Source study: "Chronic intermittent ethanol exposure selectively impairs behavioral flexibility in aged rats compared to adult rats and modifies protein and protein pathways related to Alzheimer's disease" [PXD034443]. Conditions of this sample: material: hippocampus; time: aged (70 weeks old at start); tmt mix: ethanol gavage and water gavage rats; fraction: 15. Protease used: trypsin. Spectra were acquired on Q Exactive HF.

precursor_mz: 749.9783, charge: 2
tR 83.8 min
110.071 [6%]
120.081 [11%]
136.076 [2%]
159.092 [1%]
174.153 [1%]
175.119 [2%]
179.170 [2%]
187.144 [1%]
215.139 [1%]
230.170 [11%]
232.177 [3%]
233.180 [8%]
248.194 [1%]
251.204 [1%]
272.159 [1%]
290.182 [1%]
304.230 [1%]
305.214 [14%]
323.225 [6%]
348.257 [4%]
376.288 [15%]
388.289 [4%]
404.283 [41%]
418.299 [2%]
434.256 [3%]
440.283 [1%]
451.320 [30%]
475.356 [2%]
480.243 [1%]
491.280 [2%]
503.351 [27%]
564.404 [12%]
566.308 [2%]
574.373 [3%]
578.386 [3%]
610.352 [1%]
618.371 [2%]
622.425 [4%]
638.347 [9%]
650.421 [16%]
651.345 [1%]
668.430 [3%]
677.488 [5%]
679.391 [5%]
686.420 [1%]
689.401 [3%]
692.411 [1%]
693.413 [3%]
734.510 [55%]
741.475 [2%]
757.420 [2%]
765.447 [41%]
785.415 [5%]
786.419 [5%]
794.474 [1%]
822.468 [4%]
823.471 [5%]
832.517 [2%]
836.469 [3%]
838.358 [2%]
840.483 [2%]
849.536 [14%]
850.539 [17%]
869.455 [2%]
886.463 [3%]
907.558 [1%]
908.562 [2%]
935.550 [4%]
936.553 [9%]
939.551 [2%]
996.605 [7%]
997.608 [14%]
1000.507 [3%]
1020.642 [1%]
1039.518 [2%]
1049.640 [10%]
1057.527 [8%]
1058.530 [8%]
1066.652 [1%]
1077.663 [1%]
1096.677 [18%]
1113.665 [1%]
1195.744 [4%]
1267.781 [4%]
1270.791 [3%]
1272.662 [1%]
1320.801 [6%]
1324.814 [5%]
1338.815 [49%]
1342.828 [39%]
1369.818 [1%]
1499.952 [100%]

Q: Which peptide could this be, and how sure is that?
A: [TMTpro]-VVFN[Deamidated]GLLK[TMTpro] (confidence 0.99)

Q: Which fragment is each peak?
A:
120.081 → immonium F
305.214 → intact tag
376.288 → a1
404.283 → b1
451.320 → y1
475.356 → a2
503.351 → b2
564.404 → y2
622.425 → a3
650.421 → b3
677.488 → y3
734.510 → y4
765.447 → b4
794.474 → a5
822.468 → b5
832.517 → y5-NH3
849.536 → y5
907.558 → a6
935.550 → b6
996.605 → y6

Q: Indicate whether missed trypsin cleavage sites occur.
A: Missed sites: 0.